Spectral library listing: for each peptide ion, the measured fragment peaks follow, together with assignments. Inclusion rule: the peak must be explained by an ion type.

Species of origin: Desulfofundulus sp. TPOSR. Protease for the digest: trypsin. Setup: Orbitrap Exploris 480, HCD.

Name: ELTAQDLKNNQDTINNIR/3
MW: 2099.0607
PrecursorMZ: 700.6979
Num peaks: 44
101.071 14 Imm-Q
102.056 9 a1
145.098 14 internal TA-28
173.093 16 internal TA
175.119 21 y1
200.105 8 internal AQ
215.140 100 a2
225.124 14 b2-18
243.135 30 b2
244.094 11 internal QD
288.207 6 y2
301.153 8 internal TAQ
315.132 11 internal AQD
326.172 45 b3-18
344.182 13 b3
397.208 15 b4-18
402.247 10 y3
416.176 10 internal TAQD
499.266 6 y4-17
516.291 56 y4
629.376 34 y5
640.295 10 b6-18
656.836 8 y11-17(2+)
665.349 27 y11(2+)
713.373 20 y12-17(2+)
721.892 25 y12(2+)
730.424 56 y6
770.890 16 y13-17(2+)
779.407 36 y13(2+)
834.434 15 y14-18(2+)
834.925 42 y14-17(2+)
843.436 25 y14(2+)
843.939 29 y14(2+)+i
845.451 63 y7
870.442 11 y15-17(2+)
870.944 14 y15-17(2+)+i
878.958 34 y15(2+)
920.967 19 y16-17(2+)
929.478 57 y16(2+)
956.481 9 y8-17
973.515 23 y8
1087.558 19 y9
1201.594 40 y10
1329.683 11 y11
Match confidence: very high, 99%

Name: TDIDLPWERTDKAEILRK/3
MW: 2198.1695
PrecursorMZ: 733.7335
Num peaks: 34
129.103 14 y1-18
147.113 3 y1
189.088 9 a2
201.125 5 internal DI-28
217.083 27 b2
229.120 8 internal DI
330.167 7 b3
344.146 3 internal DID
427.181 5 b4-18
445.195 32 b4
529.386 3 y4
530.283 5 a5
558.275 5 b5
615.373 6 y10(2+)
658.427 3 y5
700.053 3 y17(3+)
727.730 3 p-18(3+)
729.468 5 y6
772.932 7 y12(2+)
785.365 4 internal PWERTD
812.458 4 y13-18(2+)
812.952 9 y13-17(2+)
821.460 100 y13(2+)
857.565 6 y7
869.489 3 y14-17(2+)
878.004 31 y14(2+)
927.010 4 y15-17(2+)
927.507 6 y15-17(2+)+i
935.518 42 y15(2+)
940.477 11 b16-17(2+)
992.059 16 y16(2+)
992.561 24 y16(2+)+i
1049.571 6 y17(2+)
1050.074 10 y17(2+)+i
Match confidence: very high, 99%

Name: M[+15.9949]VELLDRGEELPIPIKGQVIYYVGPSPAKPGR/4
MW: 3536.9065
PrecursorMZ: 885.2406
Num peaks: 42
136.076 58 Imm-Y
175.120 9 y1
183.150 13 internal LP-28
211.146 12 internal LP
219.118 13 a2
247.112 12 b2
313.194 25 y6(2+)
329.195 23 y3
405.238 25 y8(2+)
433.747 66 y9(2+)
483.281 20 y10(2+)
564.816 14 y11(2+)
594.783 42 b10(2+)
623.386 11 internal PIKGQV
625.382 39 y6
637.337 11 y12-18(2+)
651.330 29 b11(2+)
676.390 49 y19(3+)
699.854 27 b12(2+)
712.405 11 y7
809.467 65 y8
844.960 21 y16(2+)
866.490 100 y9
869.243 24 p-64(4+)
869.489 52 p-64(4+)+i
869.742 46 p-64(4+)+2i
909.009 17 y17(2+)
909.503 21 y17(2+)+i
965.557 25 y10
1014.081 99 y19(2+)
1067.580 16 b19(2+)
1119.161 19 y21(2+)
1124.125 14 b20(2+)
1124.623 31 b20(2+)+i
1128.624 10 y11
1129.635 12 y11+i
1188.571 25 b10
1205.656 16 b21(2+)
1287.202 10 b22(2+)
1301.646 58 b11
1447.795 12 b13-64
1511.786 43 b13
Match confidence: very high, 99%

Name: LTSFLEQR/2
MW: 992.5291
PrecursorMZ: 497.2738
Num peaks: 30
120.081 6 Imm-F
158.093 1 y1-17
161.093 2 internal TS-28
175.120 8 y1
187.145 30 a2
189.088 2 internal TS
197.130 10 b2-18
207.114 7 internal SF-28
215.140 16 b2
235.109 4 internal SF
273.157 1 y4(2+)
284.161 7 b3-18
286.151 3 y2-17
303.179 14 y2
330.182 1 internal SFL-18
346.691 2 y5(2+)
348.194 1 internal SFL
381.200 3 y6-18(2+)
414.208 2 y3-18
415.197 2 y3-17
431.231 1 b4-18
432.222 18 y3
488.269 1 p-18(2+)
528.281 1 y4-17
545.306 32 y4
692.375 24 y5
761.397 4 y6-18
779.407 100 y6
862.440 3 y7-18
880.455 35 y7
Match confidence: very high, 99%

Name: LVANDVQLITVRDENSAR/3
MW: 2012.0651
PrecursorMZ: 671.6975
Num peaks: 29
143.119 1 internal VA-28
171.114 1 internal VA
175.120 3 y1
185.165 35 a2
186.089 2 internal AN
213.161 18 b2
284.198 2 b3
301.116 2 internal AND
400.183 1 internal VAND
447.236 2 y4
496.244 1 b5-17
524.263 3 y9(2+)
576.274 3 y5
580.805 5 y10(2+)
637.347 6 y11(2+)
692.870 3 y12-17(2+)
701.378 20 y12(2+)
750.912 19 y13(2+)
799.914 1 y14-17(2+)
808.427 16 y14(2+)
856.935 3 y15-17(2+)
865.449 20 y15(2+)
891.964 2 y16-18(2+)
892.454 9 y16-17(2+)
900.969 100 y16(2+)
941.995 1 y17-17(2+)
950.504 9 y17(2+)
1030.489 3 y9-17
1143.570 1 y10-17
Match confidence: very high, 99%